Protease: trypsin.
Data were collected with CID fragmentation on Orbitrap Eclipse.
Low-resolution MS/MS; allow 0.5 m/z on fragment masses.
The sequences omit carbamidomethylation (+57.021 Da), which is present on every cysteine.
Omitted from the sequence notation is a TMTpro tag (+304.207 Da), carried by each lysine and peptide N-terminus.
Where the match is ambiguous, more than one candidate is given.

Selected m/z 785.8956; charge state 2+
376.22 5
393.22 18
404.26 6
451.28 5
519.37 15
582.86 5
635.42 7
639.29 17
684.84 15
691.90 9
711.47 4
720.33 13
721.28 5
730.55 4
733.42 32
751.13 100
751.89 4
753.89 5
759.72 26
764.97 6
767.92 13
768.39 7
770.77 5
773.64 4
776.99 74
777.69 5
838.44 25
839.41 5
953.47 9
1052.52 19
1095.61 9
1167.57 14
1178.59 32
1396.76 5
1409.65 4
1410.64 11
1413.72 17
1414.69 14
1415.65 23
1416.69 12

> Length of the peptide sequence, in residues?
11 residues long.

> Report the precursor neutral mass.
Computed: 1569.777 Da. Method: (m/z − 1.00728) × 2.

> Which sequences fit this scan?
  VDVDCVADAFR, 99%

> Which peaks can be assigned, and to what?
393.22 is y3, 404.26 is b1, 519.37 is b2, 733.42 is b4, 776.99 is prec-H2O^2, 838.44 is y7, 839.41 is y7 isotope, 953.47 is y8, 1052.52 is y9, 1167.57 is y10, 1178.59 is b8, 1396.76 is b10

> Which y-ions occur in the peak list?
y3, y7, y8, y9 and y10.